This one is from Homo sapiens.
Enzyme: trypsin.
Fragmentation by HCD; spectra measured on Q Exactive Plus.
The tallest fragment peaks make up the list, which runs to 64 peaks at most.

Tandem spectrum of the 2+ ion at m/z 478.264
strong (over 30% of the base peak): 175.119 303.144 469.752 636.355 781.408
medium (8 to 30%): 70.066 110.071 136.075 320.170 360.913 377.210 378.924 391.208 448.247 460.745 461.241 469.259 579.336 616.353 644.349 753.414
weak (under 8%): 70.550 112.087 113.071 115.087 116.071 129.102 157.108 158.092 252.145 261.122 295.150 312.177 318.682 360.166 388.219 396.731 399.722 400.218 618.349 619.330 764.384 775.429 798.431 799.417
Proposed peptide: RYGFTRR
P(correct): 85%
Theoretical neutral mass: 954.5148 Da
Matched intensity: 66%
From protein: Arginine/serine-rich protein 1 (RSRP1, Q9BUV0)
Location: 97-103
Neutral mass: 954.513 Da
Marked peaks:
* 175.119 = y1
* 579.336 = y4
* 636.355 = y5
* 318.682 = y5^2
* 799.417 = y6
* 400.218 = y6^2
* 320.170 = b2
* 781.408 = b6
* 391.208 = b6^2
* 157.108 = y1-H2O
* 158.092 = y1-NH3
* 618.349 = y5-H2O
* 619.330 = y5-NH3
* 303.144 = b2-NH3
* 360.166 = b3-NH3
* 764.384 = b6-NH3
* 753.414 = a6
* 469.259 = parent-H2O^2
* 469.752 = parent-NH3^2
* 112.087 = Imm-R-NH3
* 136.075 = Imm-Y